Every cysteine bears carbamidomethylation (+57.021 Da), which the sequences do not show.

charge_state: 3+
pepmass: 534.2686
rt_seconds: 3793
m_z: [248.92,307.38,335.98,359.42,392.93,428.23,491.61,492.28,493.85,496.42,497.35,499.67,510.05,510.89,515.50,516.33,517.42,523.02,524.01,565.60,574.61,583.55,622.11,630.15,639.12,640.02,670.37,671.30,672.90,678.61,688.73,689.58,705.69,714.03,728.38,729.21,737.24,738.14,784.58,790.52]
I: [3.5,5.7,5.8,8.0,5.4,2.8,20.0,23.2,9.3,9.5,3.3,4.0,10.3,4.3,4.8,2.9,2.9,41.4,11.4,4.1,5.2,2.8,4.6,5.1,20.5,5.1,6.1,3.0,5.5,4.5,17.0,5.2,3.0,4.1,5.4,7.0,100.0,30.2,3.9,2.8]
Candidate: [Acetyl]-MRSSASRLSSFSSR
Match confidence: probable
Calculated monoisotopic mass: 1599.7787 Da
Share of listed intensity explained: 6%
Cleavages seen: 3 of 13
Protein's organism: Homo sapiens
Neutral mass: 1599.784 Da
Peak labels: 496.42 (y4); 497.35 (y4 iso1); 510.05 (b9++); 714.03 (b13++)

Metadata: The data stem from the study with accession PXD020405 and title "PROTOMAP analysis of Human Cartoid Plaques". The sample material stems from Homo sapiens. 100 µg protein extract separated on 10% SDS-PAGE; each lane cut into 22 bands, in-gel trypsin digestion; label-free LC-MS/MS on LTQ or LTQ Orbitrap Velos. Recorded for this sample: material: carotid atherosclerotic plaque tissue; clinical group: carotid atherosclerosis; method: SDS-PAGE in-gel tryptic digest, label-free LC-MS/MS; fraction: gel band 7. Proteolysis: trypsin. Fragmented by CID. Low-resolution MS/MS; allow 0.5 m/z on fragment masses.